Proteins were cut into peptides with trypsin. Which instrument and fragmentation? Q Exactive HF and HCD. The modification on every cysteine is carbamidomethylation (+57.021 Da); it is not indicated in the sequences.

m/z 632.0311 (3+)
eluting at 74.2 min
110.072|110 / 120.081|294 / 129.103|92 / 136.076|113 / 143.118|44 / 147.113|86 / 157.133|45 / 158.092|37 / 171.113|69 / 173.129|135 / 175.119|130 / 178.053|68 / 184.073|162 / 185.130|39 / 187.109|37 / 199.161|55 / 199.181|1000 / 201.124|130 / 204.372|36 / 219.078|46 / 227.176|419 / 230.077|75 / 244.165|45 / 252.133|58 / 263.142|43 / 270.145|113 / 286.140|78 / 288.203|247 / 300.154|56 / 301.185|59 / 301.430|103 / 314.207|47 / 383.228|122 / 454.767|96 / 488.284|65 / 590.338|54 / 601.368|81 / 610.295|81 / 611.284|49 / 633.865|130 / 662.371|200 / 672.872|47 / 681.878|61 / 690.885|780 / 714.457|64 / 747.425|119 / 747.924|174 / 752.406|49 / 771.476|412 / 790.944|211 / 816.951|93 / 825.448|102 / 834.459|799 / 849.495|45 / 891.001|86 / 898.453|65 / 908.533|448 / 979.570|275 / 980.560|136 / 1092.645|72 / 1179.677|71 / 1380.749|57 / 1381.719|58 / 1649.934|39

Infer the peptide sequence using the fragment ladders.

Precursor at m/z 632.0311 and 3+, hence neutral mass 1893.071 Da.

We read the y series from the C-terminus, starting from water plus a proton (19.018):
y1 175.119: +156.101 = R
y2 288.203: +113.084 = L/I
y4 488.284: +200.081 = a gap, perhaps A + E
y5 601.368: +113.084 = L/I
y6 714.457: +113.089 = L/I
y7 771.476: +57.019 = G
y8 908.533: +137.057 = H
y9 979.570: +71.037 = A
y10 1092.645: +113.075 = L/I
y11 1179.677: +87.032 = S
y 1380.749: +201.072 = a gap, perhaps N + S
From: last y ion; to: whole peptide (MH+); difference: 513.33 = an unread stretch

b ladder, read from the N-terminal end, beginning with a proton (1.007):
b2 227.176: +226.169 = a mass that would fit L/I + L/I
b3 314.207: +87.031 = S

From b 314.207, y 1380.749 and the neutral mass: 200.13 = a gap, perhaps L/I + S, or T + V

Combined: <226.169>S<200.13><201.072>SLAHGLL<200.081>LR. These steps give only the mass of each gap. Read L as L or I.

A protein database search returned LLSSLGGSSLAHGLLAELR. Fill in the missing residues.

LL weighs 226.168, for the gap of 226.169.
SL weighs 200.116, for the gap of 200.13.
GGS weighs 201.075, for the gap of 201.072.
AE weighs 200.080, for the gap of 200.081.
Its calculated mass is 1893.068 Da, and the precursor gives 1893.071.

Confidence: 99%
Labelled peaks: immonium H (110.07) | int LG-CO (143.12) | int LA-CO (157.13) | y1-NH3 (158.09) | int LG (171.11) | int LS-CO (173.13) | y1 (175.12) | int LA (185.13) | a2 (199.18) | int LS (201.12) | b2 (227.18) | y2 (288.20) | y5²⁺ (301.19) | b3 (314.21) | b4-H2O (383.23) | y8²⁺ (454.77) | y4 (488.28) | y11²⁺ (590.34) | y5 (601.37) | y12²⁺ (633.87) | y13²⁺ (662.37) | y14-H2O²⁺ (681.88) | y14²⁺ (690.89) | y6 (714.46) | y15²⁺ (747.43) | y15²⁺ M+1 (747.92) | y7 (771.48) | y16²⁺ (790.94) | y17-H2O²⁺ (825.45) | y17²⁺ (834.46) | y18²⁺ (891.00) | y8 (908.53) | y9 (979.57) | y10 (1092.65) | y11 (1179.68) | y14 (1380.75)